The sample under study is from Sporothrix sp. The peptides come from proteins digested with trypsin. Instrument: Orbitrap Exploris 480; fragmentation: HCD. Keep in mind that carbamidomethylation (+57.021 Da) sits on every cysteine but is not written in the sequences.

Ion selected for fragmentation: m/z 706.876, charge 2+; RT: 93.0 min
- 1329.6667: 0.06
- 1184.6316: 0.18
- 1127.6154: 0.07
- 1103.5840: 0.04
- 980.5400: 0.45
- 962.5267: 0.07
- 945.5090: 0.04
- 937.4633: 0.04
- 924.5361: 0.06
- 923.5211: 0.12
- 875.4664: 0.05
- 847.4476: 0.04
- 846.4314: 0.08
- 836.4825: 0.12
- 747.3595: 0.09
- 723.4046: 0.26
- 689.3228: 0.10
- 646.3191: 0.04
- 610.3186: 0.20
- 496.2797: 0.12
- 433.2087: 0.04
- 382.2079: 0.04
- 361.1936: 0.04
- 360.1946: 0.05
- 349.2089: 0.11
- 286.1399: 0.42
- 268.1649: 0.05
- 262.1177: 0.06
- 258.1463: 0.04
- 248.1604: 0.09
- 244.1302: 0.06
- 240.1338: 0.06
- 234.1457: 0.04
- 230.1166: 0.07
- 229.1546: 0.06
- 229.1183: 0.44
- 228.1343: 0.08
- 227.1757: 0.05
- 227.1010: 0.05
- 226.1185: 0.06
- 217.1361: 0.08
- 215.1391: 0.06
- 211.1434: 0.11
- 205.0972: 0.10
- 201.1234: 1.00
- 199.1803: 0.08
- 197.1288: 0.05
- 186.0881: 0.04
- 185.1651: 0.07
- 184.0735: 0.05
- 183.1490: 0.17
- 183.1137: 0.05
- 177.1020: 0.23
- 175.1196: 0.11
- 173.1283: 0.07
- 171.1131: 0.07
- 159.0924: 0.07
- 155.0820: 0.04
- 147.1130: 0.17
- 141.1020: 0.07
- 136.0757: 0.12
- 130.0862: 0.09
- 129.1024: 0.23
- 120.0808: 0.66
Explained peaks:
y1+ 147.1130
y2+ 248.1604
y3+ 349.2089
y4+ 496.2797
y5+ 610.3186
y6+ 723.4046
y7+ 836.4825
y8+ 923.5211
y9+ 980.5400
y10+ 1127.6154
y11+ 1184.6316
b2+ 229.1183
b3+ 286.1399
b4+ 433.2087
y1-H2O+ 129.1024
y1-NH3+ 130.0862
y9-H2O+ 962.5267
a2+ 201.1234
a3+ 258.1463
int LG 171.1131
int GF-CO 177.1020
int IL-CO 199.1803
int GF 205.0972
int IL 227.1757
int LN 228.1343
int NF 262.1177
imm. F 120.0808
Peptide: DLGFGSILNFTTK, probability 99%
Elemental formula: C65H101N15O20
Monoisotopic mass: 1411.7347 Da
Share of listed intensity explained: 70%
Bond coverage: 11 of 12
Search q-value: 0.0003
Precursor neutral mass: 1411.737 Da